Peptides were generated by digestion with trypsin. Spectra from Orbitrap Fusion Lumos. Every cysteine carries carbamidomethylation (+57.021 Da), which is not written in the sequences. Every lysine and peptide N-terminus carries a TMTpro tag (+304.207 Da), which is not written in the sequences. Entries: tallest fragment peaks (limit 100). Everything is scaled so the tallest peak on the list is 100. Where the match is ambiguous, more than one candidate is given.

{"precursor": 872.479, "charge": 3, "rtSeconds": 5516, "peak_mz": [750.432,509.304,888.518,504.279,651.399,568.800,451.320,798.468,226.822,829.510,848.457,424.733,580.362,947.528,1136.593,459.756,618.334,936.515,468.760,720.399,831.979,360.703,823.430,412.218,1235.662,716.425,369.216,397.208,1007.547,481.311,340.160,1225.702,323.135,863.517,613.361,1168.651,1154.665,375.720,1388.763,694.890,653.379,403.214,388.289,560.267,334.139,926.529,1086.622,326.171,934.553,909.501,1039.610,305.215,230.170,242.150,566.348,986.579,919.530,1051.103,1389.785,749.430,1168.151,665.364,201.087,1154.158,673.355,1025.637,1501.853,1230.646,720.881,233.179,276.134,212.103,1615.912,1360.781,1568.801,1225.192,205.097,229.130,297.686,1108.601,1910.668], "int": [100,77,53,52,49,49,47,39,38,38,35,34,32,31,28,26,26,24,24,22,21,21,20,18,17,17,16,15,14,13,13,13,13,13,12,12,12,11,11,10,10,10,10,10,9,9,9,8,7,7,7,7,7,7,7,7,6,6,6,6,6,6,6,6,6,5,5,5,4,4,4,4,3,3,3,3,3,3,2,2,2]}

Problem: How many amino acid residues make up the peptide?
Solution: 19 amino acid residues.

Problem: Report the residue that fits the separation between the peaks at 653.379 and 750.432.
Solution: gap=97.053; residue=proline (P); residue mass=97.053

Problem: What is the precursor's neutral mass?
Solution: M = (m/z − 1.00728) × 3 = 2614.415 Da.

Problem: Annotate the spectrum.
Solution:
- y1, 451.32
- y2, 566.35
- y3, 653.38
- y4, 750.43
- y4^2, 375.72
- y5, 863.52
- y6, 934.55
- y15^2, 947.53
- b3, 665.36
- b5, 823.43
- b6, 936.52
- b7, 1007.55
- b8, 1136.59
- b9, 1235.66
- b12, 1568.80
- a2, 509.30
- a8, 1108.60
- internal FGE, 334.14
- internal ALPS, 369.22
- cleaved tag, 305.22

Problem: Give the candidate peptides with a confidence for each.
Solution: MTQGTLAEVFGELALPSDK (almost certain)
Probable second peptide in the scan: GFPNQVPADKIPVEAYILQFAEK (4+), giving y2 580.36, y3 651.40, b4 720.40, y4 798.47, b5 848.46, y5 926.53, y6 1039.61, b9 1230.65